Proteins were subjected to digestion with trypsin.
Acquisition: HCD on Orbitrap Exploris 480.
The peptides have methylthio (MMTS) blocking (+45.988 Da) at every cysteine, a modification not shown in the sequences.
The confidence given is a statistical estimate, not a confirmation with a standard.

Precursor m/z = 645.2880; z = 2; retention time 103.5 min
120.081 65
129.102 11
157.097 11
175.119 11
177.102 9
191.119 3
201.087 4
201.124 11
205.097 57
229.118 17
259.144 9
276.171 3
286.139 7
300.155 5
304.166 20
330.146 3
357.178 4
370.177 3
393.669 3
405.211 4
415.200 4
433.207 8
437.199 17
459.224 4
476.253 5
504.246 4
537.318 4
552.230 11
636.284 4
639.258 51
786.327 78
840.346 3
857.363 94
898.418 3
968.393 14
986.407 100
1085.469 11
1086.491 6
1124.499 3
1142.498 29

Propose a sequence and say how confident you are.
FGVEAFSDCLR
Reliability: confident, 99%

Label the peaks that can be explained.
immonium F = 120.081, GV-CO internal = 129.102, GV internal = 157.097, y1+ = 175.119, a2+ = 177.102, EA internal = 201.087, VE-CO internal = 201.124, b2+ = 205.097, VE internal = 229.118, a3+ = 276.171, GVE internal = 286.139, VEA internal = 300.155, b3+ = 304.166, GVEA internal = 357.178, y6++ = 393.669, a4+ = 405.211, b4-H2O+ = 415.200, b4+ = 433.207, y3+ = 437.199, a5+ = 476.253, b5+ = 504.246, y4+ = 552.230, parent-H2O++ = 636.284, y5+ = 639.258, y6+ = 786.327, y7-NH3+ = 840.346, y7+ = 857.363, y8-H2O+ = 968.393, y8+ = 986.407, y9+ = 1085.469, y10+ = 1142.498

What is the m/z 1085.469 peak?
m/z 1085.469, ion y9+, the last 9 residues (VEAFSDCLR), charge 1+.

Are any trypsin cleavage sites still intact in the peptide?
None present.